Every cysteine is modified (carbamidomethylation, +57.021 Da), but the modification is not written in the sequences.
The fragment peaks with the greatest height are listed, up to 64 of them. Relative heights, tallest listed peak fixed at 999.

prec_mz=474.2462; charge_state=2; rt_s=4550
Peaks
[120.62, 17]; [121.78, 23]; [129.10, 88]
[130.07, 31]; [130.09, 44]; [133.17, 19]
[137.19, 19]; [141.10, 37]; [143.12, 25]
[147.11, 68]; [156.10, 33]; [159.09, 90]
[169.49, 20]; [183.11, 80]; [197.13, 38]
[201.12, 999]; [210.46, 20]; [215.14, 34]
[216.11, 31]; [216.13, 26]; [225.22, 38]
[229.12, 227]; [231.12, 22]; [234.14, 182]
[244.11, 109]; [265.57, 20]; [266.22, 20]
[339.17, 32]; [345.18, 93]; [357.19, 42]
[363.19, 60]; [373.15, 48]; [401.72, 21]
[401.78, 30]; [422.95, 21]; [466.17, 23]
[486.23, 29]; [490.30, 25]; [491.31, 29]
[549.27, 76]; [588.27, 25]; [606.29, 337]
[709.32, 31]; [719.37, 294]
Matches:
1) DLLGWESK - near certain, 99%
PTMs: none | Formula: C43H66N10O14 | Calculated monoisotopic mass: 946.4760 Da | Bonds covered: 6 of 7 | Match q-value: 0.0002 | Measured neutral mass: 946.478 Da | Order taken from the database: D1-L2
Fragment ions: 129.10: y1-H2O+ | 130.09: y1-NH3+ | 147.11: y1+ | 159.09: immonium W | 201.12: a2+ | 216.11: internal GW-CO | 216.13: y2-H2O+ | 229.12: b2+ | 234.14: y2+ | 244.11: internal GW | 345.18: y3-H2O+ | 357.19: internal LGW | 363.19: y3+ | 373.15: internal GWE | 486.23: internal LGWE | 549.27: y4+ | 588.27: y5-H2O+ | 606.29: y5+ | 719.37: y6+

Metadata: Sample details: organism: Arabidopsis thaliana; strain: Col-0; material: purified chloroplasts from rosette leaves; time: about 9 weeks after sowing; medium: potting mix, short day (10 h light); extract: PreOmics iST lysis, S-trap tryptic digest. Protein digestion was performed with trypsin. Peptides were fragmented with HCD and the spectra were recorded on Q Exactive HF.